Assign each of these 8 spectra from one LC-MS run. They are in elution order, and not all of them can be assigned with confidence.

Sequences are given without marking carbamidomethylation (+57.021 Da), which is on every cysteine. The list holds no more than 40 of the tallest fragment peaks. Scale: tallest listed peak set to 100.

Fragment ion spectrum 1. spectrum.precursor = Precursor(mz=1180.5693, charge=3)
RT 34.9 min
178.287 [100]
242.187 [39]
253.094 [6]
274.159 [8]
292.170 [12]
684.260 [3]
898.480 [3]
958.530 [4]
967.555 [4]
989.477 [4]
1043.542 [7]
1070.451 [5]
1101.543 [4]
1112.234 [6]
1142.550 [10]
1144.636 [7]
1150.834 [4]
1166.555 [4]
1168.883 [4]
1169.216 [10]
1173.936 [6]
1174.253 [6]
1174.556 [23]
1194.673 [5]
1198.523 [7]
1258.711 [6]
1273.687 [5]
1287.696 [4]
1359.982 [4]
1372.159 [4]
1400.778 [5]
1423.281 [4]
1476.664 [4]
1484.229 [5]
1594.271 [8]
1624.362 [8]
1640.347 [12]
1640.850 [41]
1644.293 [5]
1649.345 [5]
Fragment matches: 1144.64 -> y11; 1287.70 -> y12 +E[Methyl]; 1400.78 -> y13 +L; 1043.54 -> y19++; 1372.16 -> y24++; 1644.29 -> y29++; 253.09 -> b2 +DH; 684.26 -> b6; 1070.45 -> b18++; 1198.52 -> b20++ +LE[Methyl]; 1476.66 -> b25++; 1640.85 -> y15-NH3; 1484.23 -> y26-NH3++; 1174.56 -> parent-H2O+++
Proposed peptide: DHTSDQLHEEFDAKDNQELE[Methyl]SLNIEVSVAGR (confidence 0.35); anything else (confidence 0.65)

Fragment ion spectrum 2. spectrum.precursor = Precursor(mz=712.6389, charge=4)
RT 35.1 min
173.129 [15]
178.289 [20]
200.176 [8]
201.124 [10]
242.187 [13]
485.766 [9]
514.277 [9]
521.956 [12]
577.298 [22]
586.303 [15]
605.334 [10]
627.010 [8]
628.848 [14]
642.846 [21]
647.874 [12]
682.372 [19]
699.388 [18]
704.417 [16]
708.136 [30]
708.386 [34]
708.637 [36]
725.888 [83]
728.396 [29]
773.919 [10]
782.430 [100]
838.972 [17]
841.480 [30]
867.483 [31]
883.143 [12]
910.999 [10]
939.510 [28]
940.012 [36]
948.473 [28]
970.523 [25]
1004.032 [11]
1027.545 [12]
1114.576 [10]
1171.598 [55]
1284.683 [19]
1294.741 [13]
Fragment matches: 682.37 -> y11++; 725.89 -> y12++ +S; 782.43 -> y13++ +L; 521.96 -> y13+++; 838.97 -> y14++ +L; 773.92 -> y13-NH3++; 708.14 -> parent-H2O++++; 173.13 -> int VT-CO; 201.12 -> int VT; 242.19 -> int KL; 708.39 -> parent-H2O++++ isotope; 708.64 -> parent-H2O++++ 2nd isotope
Proposed peptide: VVTEGAGALACAALLSGKLDQYIQN[Deamidated]RK (confidence 0.25); VVTEGAGALACAALLSGKLDQYIQ[Deamidated]NRK (confidence 0.10); VVTEGAGALACAALLSGKLDQ[Deamidated]YIQNRK (confidence 0.10); anything else (confidence 0.55)
The site of the modification is ambiguous.

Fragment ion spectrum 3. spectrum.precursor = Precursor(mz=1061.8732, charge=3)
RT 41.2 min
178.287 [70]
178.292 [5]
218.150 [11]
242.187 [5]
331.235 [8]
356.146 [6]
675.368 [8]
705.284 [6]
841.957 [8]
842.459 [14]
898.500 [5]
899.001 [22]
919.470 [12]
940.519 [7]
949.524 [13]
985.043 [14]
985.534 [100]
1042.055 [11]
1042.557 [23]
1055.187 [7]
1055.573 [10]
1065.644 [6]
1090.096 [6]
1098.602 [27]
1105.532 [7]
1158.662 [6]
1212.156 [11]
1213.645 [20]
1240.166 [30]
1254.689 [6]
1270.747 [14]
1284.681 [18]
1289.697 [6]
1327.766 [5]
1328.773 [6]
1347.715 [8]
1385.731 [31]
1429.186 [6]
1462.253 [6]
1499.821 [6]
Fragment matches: 1065.64 -> y9; 1240.17 -> y23++; 1289.70 -> y24++ +V; 705.28 -> b6
Proposed peptide: NFNDDVGPYEQSLVGTPVADPNKPLE[Methyl]VVR (confidence 0.30); NFNDDVGPYEQSLVGTPVADPNK[Methyl]PLEVVR (confidence 0.05); anything else (confidence 0.65)
The site of the modification is ambiguous.

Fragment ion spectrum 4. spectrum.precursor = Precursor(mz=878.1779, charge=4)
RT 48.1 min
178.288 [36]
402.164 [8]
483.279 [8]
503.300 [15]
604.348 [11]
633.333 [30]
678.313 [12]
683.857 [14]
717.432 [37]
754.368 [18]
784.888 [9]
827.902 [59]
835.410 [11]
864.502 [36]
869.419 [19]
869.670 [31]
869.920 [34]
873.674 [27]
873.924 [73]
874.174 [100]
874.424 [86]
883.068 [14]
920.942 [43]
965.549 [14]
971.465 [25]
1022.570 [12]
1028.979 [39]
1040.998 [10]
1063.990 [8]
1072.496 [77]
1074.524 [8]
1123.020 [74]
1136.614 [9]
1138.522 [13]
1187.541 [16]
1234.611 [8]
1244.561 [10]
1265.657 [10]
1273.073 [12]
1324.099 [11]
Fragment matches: 678.31 -> y5; 1138.52 -> y9; 754.37 -> y13++; 827.90 -> y14++ +F; 920.94 -> y15++ +W; 971.47 -> y16++ +T; 1028.98 -> y17++ +D; 1072.50 -> y18++ +S; 1123.02 -> y19++ +T; 1187.54 -> y20++ +E; 1244.56 -> y21++ +N; 1273.07 -> y22++ +G; 503.30 -> b4; 604.35 -> b5 +T; 717.43 -> b6 +L; 864.50 -> b7 +F; 965.55 -> b8 +T; 483.28 -> b8++; 1022.57 -> b9 +G; 1136.61 -> b10 +N; 1265.66 -> b11 +E; 633.33 -> b11++; 683.86 -> b12++ +T; 784.89 -> b14++ +SD; 835.41 -> b15++ +T; 1074.52 -> y9-CH4SO; 1063.99 -> y18-NH3++; 873.67 -> parent-H2O++++; 873.92 -> parent-NH3++++; 402.16 -> int TGNE; 874.17 -> parent-NH3++++ isotope; 874.42 -> parent-NH3++++ 2nd isotope
Proposed peptide: KNFITLFTGNETSDTWFNAAIAM[Oxidation]NKPW[Dioxidation]SEK (confidence 0.85); anything else (confidence 0.15)
Protein: RNA polymerase sigma factor RpoD (rpoD, P00579) | Protein positions: 300-329 | Species: Escherichia coli | Order not shown by the fragments: K1-I4, N18-I21, A22-K25, P26-K30

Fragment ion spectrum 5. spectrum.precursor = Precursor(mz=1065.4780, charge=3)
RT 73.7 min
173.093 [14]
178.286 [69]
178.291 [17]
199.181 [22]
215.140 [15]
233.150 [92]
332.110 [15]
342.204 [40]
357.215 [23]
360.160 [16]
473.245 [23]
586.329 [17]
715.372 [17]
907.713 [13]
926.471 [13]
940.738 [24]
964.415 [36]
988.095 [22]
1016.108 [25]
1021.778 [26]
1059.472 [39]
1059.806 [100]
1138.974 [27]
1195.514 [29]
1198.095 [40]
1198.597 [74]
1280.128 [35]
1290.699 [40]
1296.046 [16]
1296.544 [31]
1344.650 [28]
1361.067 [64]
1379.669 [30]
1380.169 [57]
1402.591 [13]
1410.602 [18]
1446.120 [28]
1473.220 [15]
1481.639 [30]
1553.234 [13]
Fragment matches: 233.15 -> y2 +TL; 342.20 -> b3 +LID; 473.25 -> b4 +M; 586.33 -> b5 +L; 715.37 -> b6 +E; 1138.97 -> b19++; 1195.51 -> b20++ +I; 1296.54 -> b22++ +SD; 1361.07 -> b23++ +E; 1410.60 -> b24++ +V; 1446.12 -> b25++ +A; 1481.64 -> b26++ +A; 215.14 -> y2-H2O; 357.22 -> y4-H2O; 1296.05 -> y23-H2O++; 199.18 -> a2; 1059.47 -> parent-H2O+++; 1059.81 -> parent-NH3+++; 173.09 -> int AT; 332.11 -> int SDE; 360.16 -> int IDM
Proposed peptide: LIDMLEDCDDVQEVYHN[Deamidated]GEISDEVAATL (confidence 0.70); LIDMLEDCDDVQ[Deamidated]EVYHNGEISDEVAATL (confidence 0.05); anything else (confidence 0.25)
The site of the modification is ambiguous.

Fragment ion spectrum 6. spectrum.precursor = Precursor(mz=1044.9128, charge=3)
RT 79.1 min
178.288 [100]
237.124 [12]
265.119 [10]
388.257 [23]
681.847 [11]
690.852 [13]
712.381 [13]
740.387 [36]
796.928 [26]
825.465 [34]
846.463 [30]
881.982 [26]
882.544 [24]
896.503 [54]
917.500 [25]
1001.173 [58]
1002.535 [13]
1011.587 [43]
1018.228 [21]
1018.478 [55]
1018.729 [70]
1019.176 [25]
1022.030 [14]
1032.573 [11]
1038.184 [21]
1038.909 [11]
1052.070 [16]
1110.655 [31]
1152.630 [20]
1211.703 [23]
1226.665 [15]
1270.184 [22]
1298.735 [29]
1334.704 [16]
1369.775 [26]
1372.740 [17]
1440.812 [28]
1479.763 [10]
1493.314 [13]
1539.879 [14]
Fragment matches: none made
Proposed peptide: no reliable match

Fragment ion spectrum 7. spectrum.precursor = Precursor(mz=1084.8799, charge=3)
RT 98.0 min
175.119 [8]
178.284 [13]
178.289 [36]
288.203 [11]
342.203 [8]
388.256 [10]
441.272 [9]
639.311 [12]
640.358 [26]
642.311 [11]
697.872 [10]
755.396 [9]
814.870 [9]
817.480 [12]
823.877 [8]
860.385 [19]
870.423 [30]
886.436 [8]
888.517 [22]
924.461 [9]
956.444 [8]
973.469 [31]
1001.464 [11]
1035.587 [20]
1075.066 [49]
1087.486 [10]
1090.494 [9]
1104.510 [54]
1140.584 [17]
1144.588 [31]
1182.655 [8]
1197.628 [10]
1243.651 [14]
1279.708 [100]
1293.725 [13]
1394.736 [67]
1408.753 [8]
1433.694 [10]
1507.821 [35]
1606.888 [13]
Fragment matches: 175.12 -> y1 +R; 288.20 -> y2 +I; 817.48 -> y7; 888.52 -> y8 +A; 1035.59 -> y9 +F; 1182.66 -> y10 +F; 1279.71 -> y11 +P; 640.36 -> y11++; 1394.74 -> y12 +D; 697.87 -> y12++; 1507.82 -> y13 +I; 1606.89 -> y14 +V; 1075.07 -> y20++; 1140.58 -> y21++ +M; 860.39 -> b8; 973.47 -> b9 +L; 1104.51 -> b10 +M; 956.44 -> b9-NH3; 1087.49 -> b10-NH3
Proposed peptide: GINE[Methyl]SDMVLMPDASTAVIDPFFADSTLIIR (confidence 0.25); GINESD[Methyl]MVLMPDASTAVIDPFFADSTLIIR (confidence 0.10); anything else (confidence 0.65)
The site of the modification is ambiguous.

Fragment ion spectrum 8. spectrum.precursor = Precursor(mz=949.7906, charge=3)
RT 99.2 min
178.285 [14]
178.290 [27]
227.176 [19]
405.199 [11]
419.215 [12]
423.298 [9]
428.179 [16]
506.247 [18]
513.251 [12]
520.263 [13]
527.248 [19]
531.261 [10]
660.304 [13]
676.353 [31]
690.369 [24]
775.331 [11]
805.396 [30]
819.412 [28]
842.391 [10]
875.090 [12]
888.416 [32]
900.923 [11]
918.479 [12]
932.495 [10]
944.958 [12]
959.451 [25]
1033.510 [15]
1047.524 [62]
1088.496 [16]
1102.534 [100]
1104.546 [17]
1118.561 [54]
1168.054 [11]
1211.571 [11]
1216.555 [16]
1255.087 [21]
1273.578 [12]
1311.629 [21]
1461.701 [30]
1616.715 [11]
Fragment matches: none made
Proposed peptide: no confident match

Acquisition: Sample: Escherichia coli. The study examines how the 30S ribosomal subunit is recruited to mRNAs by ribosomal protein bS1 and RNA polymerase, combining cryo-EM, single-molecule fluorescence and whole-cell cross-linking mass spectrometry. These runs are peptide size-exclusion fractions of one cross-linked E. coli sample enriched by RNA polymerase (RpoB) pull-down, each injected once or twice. Recorded for this sample: fraction: peptide SEC fraction 6. The sample was digested using trypsin. Instrument used: Orbitrap Fusion Lumos. Fragmentation used: HCD.